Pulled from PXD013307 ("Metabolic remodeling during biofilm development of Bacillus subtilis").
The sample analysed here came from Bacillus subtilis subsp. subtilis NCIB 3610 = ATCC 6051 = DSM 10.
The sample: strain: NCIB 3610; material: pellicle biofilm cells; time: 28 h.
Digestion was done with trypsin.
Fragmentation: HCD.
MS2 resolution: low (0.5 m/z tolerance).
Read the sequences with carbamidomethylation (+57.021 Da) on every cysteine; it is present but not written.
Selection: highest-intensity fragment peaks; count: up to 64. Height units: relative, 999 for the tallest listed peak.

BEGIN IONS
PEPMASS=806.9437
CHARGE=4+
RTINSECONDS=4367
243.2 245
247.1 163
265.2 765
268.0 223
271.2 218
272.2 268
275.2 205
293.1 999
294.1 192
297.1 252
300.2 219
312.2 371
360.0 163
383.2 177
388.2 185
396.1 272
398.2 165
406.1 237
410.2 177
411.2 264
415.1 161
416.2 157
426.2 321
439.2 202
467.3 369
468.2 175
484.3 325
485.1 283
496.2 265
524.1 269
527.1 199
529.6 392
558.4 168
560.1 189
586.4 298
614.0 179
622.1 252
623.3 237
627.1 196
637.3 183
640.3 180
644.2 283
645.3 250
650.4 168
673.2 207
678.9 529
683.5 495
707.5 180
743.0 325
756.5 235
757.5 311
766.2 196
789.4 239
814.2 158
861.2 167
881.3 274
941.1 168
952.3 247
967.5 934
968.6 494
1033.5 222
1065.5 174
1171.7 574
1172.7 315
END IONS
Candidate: EYIPAVQAGLEDALENGVLAGFPLIDIK(but)AK
Est. probability: 35%
Measured neutral mass: 3223.746 Da
What each peak is: {"b2+": 293.1, "y8+": 967.5, "a2+": 265.2, "y10+ or b11+": 1171.7, "y8+ 13C": 968.6, "y4+": 529.6, "y8++": 484.3, "y6+": 757.5, "y10++ or b11++": 586.4, "y5+": 644.2, "y11++": 622.1, "b3+": 406.1, "y14++": 756.5, "b6+": 673.2, "b2-H2O+": 275.2, "b3-H2O+": 388.2, "y3-H2O+": 398.2}